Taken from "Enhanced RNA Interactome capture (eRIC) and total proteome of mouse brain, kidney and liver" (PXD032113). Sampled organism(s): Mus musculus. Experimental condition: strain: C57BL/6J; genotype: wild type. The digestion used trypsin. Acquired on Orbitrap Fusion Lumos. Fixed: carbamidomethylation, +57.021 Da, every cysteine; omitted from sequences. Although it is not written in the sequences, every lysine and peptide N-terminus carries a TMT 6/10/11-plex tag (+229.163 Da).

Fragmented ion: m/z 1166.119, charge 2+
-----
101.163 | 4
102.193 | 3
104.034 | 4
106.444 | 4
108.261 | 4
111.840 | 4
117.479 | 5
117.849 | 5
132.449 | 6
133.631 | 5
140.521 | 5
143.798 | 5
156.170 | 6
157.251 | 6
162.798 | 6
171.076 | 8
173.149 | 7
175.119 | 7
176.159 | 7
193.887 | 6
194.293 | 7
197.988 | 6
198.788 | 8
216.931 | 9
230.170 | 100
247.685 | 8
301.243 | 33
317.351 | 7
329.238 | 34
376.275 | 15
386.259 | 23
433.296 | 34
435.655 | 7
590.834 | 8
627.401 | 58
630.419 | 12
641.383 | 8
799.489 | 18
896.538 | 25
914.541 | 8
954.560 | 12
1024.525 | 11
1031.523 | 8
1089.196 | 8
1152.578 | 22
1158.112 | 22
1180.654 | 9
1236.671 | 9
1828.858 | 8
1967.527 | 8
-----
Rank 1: VGPP[+15.9949]GP[+15.9949]SGNAGP[+15.9949]P[+15.9949]GPP[+15.9949]GPVGK 0.15; or VGP[+15.9949]P[+15.9949]GPSGNAGP[+15.9949]P[+15.9949]GPP[+15.9949]GPVGK 0.15
Ions assigned (first sequence):
-----
101.163 | 4 n/a
102.193 | 3 n/a
104.034 | 4 n/a
106.444 | 4 n/a
108.261 | 4 n/a
111.840 | 4 n/a
117.479 | 5 n/a
117.849 | 5 n/a
132.449 | 6 n/a
133.631 | 5 n/a
140.521 | 5 n/a
143.798 | 5 n/a
156.170 | 6 n/a
157.251 | 6 n/a
162.798 | 6 n/a
171.076 | 8 n/a
173.149 | 7 n/a
175.119 | 7 n/a
176.159 | 7 n/a
193.887 | 6 n/a
194.293 | 7 n/a
197.988 | 6 n/a
198.788 | 8 n/a
216.931 | 9 n/a
230.170 | 100 tag ion
247.685 | 8 n/a
301.243 | 33 a1+
317.351 | 7 n/a
329.238 | 34 b1+
376.275 | 15 y1+
386.259 | 23 b2+
433.296 | 34 y2+
435.655 | 7 n/a
590.834 | 8 n/a
627.401 | 58 n/a
630.419 | 12 n/a
641.383 | 8 n/a
799.489 | 18 y6+
896.538 | 25 y7+
914.541 | 8 n/a
954.560 | 12 n/a
1024.525 | 11 b9+
1031.523 | 8 n/a
1089.196 | 8 n/a
1152.578 | 22 b11+
1158.112 | 22 n/a
1180.654 | 9 n/a
1236.671 | 9 y11+
1828.858 | 8 n/a
1967.527 | 8 n/a
-----